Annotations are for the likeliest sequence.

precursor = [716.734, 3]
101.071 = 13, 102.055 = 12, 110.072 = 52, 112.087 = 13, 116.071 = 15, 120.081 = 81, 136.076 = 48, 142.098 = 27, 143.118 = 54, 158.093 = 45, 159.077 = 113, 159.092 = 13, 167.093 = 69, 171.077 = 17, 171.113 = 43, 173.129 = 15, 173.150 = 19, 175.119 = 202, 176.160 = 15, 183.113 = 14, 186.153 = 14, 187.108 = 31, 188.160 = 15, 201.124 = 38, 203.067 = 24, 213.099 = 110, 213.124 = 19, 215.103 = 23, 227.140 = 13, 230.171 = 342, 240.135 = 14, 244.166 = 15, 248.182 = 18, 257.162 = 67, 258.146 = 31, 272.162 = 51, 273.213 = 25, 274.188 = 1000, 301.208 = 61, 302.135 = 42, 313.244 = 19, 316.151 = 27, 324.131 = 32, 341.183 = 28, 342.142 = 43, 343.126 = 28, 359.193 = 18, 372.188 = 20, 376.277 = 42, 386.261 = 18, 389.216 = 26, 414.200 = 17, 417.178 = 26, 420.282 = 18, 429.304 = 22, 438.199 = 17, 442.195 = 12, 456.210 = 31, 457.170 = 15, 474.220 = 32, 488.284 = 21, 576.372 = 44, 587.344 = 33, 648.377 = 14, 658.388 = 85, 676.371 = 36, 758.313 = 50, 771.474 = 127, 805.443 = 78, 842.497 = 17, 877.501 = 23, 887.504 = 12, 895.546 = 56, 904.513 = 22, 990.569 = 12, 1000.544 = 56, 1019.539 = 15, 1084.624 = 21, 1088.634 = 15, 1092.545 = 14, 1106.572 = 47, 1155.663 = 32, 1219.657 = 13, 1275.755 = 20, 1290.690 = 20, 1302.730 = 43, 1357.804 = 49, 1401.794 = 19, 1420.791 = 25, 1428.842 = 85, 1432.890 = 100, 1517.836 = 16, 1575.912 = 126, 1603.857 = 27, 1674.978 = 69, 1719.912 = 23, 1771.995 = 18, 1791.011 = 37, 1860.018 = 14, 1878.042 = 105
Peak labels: 112.087 [imm. R-NH3], 120.081 [imm. F], 143.118 [internal GI-CO], 158.093 [y(1)-NH3], 159.077 [b(2)], 171.113 [internal GI], 173.129 [internal IS-CO], 175.119 [y(1)], 183.113 [internal IS-H2O], 187.108 [internal DV-CO], 201.124 [internal IS], 203.067 [internal SD], 215.103 [internal DV], 230.171 [intact tag], 240.135 [internal GIS-H2O], 244.166 [a(3)], 257.162 [y(2)-NH3], 258.146 [internal GIS], 272.162 [b(3)], 274.188 [y(2)], 302.135 [internal SDV], 316.151 [internal ISD], 341.183 [b(4)-H2O], 359.193 [b(4)], 372.188 [y(3)-NH3], 389.216 [y(3)], 414.200 [internal NDLA], 429.304 [internal AK[+229.1629]], 456.210 [b(5)-H2O], 474.220 [b(5)], 488.284 [y(4)], 576.372 [internal FAK[+229.1629]], 658.388 [y(6)], 771.474 [y(7)], 1000.544 [y(9)], 1357.804 [y(10)], 1428.842 [y(11)], 1575.912 [y(12)], 1674.978 [y(13)], 1771.995 [y(14)-H2O], 1860.018 [y(15)-NH3]
Sequence: TGISDVFAK[+229.1629]NDLAVVDVR
ID confidence: 99%
Close rivals: n/a
Modified residues: a TMT 6/10/11-plex tag on K9 | Formula: C92[13C]4H159N24[15N]O30 | Intensity explained: 64% | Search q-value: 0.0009 | Protein's organism: Homo sapiens | Observed mass: 2147.180 Da

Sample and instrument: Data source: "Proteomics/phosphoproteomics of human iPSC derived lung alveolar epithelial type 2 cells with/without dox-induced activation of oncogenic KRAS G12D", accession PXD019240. Species: Homo sapiens. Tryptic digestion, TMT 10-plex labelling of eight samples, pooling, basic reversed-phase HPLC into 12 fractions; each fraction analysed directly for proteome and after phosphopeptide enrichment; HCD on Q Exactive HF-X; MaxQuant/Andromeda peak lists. Sample conditions: strain: iPSC line with NKX2-1 GFP and SFTPC tdTomato reporters; material: iPSC-derived alveolar epithelial type 2 cells; genotype: doxycycline-inducible KRAS G12D in AAVS1; extract: whole proteome; tmt mix: doxycycline vs vehicle. The proteins were cleaved with trypsin. The instrument was Q Exactive HF-X. Processing: isotope clusters collapsed and converted to charge 1; other peaks left as measured.